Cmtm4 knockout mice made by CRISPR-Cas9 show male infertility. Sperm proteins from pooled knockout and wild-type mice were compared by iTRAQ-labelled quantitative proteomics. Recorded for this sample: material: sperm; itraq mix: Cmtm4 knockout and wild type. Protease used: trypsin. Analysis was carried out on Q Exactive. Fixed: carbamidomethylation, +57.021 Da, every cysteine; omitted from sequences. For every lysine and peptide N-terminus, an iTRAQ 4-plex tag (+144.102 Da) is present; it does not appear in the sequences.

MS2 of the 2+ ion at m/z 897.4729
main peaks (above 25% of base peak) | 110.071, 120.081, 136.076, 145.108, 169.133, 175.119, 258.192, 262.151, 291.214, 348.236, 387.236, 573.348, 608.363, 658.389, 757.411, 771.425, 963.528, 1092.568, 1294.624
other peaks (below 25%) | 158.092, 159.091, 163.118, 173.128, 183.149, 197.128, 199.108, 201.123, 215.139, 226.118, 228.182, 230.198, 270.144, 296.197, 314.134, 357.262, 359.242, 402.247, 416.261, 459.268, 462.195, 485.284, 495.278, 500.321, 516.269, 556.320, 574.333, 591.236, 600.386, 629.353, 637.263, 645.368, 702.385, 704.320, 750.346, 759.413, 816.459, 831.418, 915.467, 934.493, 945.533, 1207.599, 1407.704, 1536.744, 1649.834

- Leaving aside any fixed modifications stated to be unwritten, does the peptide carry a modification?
  No modification to report.

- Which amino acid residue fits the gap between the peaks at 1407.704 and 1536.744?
  The spacing comes out at 129.040. That corresponds to glutamate (E), residue mass 129.043.

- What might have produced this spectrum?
  LEISDEFSEAIGALR
Certainty: very strong

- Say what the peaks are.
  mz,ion
120.081,imm. F
145.108,cleaved tag
158.092,y1-NH3
175.119,y1
230.198,a1
258.192,b1
359.242,y3
387.236,b2
416.261,y4
500.321,b3
600.386,y6
702.385,b5
816.459,y8
831.418,b6
963.528,y9
1092.568,y10
1207.599,y11
1294.624,y12
1407.704,y13
1536.744,y14

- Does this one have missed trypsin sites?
  Zero.

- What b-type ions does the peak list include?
  b1, b2, b3, b5 and b6.